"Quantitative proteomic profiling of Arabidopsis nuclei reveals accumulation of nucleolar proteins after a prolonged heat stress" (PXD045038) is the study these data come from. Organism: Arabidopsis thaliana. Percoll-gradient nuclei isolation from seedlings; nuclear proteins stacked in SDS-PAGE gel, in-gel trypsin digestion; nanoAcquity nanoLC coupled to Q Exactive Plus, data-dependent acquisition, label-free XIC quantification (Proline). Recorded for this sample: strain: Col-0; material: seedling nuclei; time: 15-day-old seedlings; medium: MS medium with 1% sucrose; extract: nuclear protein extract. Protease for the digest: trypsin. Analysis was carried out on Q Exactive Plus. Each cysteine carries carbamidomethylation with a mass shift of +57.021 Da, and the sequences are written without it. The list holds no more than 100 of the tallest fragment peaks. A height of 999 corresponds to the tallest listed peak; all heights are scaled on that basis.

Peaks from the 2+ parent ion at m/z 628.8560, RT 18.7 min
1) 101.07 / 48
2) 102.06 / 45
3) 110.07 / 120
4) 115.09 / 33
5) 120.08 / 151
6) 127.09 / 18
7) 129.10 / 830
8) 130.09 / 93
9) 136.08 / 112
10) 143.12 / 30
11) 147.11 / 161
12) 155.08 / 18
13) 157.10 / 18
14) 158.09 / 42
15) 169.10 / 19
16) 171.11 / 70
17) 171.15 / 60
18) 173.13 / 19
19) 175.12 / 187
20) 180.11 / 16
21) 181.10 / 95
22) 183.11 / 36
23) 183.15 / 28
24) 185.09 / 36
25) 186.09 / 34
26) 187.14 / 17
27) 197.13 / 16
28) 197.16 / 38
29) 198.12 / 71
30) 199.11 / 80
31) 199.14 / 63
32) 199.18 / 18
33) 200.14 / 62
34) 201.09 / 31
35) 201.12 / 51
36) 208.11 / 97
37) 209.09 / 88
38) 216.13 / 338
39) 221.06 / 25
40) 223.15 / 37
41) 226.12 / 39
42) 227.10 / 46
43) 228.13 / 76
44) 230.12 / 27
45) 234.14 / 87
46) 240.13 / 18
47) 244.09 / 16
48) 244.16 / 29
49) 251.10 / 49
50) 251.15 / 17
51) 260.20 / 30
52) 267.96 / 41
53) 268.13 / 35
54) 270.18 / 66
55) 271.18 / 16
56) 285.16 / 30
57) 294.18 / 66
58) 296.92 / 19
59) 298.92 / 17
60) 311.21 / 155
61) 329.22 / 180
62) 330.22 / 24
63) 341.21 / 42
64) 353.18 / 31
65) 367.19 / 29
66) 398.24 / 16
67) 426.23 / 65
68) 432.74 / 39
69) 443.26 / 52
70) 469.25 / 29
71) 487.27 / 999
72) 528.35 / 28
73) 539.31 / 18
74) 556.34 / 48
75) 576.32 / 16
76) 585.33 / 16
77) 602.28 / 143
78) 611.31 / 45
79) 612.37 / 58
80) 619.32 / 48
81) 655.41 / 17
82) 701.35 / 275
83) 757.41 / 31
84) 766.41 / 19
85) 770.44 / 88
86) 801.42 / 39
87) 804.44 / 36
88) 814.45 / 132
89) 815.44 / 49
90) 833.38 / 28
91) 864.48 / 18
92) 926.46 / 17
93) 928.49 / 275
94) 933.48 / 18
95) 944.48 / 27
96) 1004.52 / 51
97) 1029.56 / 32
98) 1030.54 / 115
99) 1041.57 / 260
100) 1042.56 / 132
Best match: SKLNLVDPQSR
Match confidence: 0.99
Elemental formula: C53H93N17O18
Mass error: +7.2 ppm
Cleavages seen: 8 of 10
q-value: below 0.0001
Observed mass: 1255.697 Da
Marked peaks:
  175.12 y1
  487.27 y4
  602.28 y5
  701.35 y6
  814.45 y7
  928.49 y8
  1041.57 y9
  585.33 y10^2
  216.13 b2
  329.22 b3
  443.26 b4
  556.34 b5
  655.41 b6
  770.44 b7
  158.09 y1-17
  469.25 y4-18
  198.12 b2-18
  199.11 b2-17
  311.21 b3-18
  426.23 b4-17
  539.31 b5-17
  528.35 a5
  200.14 int. LN-28
  226.12 int. PQ
  228.13 int. LN
  101.07 Q immonium